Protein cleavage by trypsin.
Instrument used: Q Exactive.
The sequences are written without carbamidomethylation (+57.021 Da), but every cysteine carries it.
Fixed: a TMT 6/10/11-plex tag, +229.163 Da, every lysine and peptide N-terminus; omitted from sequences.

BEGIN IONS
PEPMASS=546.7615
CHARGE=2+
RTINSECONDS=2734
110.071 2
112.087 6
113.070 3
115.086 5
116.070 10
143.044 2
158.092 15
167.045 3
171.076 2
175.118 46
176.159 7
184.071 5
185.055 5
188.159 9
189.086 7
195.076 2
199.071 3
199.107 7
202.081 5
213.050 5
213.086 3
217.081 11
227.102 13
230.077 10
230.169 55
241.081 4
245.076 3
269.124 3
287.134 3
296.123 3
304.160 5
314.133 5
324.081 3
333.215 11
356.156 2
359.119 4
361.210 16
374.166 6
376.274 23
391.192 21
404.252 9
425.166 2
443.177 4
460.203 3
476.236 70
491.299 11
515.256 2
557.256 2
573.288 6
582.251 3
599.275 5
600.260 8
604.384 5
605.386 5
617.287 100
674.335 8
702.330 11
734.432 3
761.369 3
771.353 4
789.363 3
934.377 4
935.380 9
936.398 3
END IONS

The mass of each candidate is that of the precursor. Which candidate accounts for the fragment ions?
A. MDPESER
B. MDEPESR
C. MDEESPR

A fits best. In terms of matched b and y ions, the counts are 9 for A, 6 for B and 4 for C.

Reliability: secure
Annotation:
  112.087 imm R-NH3
  158.092 y1-NH3
  175.118 y1
  189.086 ES-CO internal
  199.071 ES-H2O internal
  199.107 PE-CO internal
  213.086 DP internal
  217.081 ES internal
  227.102 PE internal
  230.169 whole tag
  287.134 y2-NH3
  296.123 PES-H2O internal
  304.160 y2
  314.133 PES internal
  333.215 a1
  361.210 b1
  374.166 y3-NH3
  391.192 y3
  443.177 PESE internal
  476.236 b2
  573.288 b3
  599.275 y5-H2O
  600.260 y5-NH3
  617.287 y5
  674.335 a4
  702.330 b4
  761.369 a5
  771.353 b5-H2O
  789.363 b5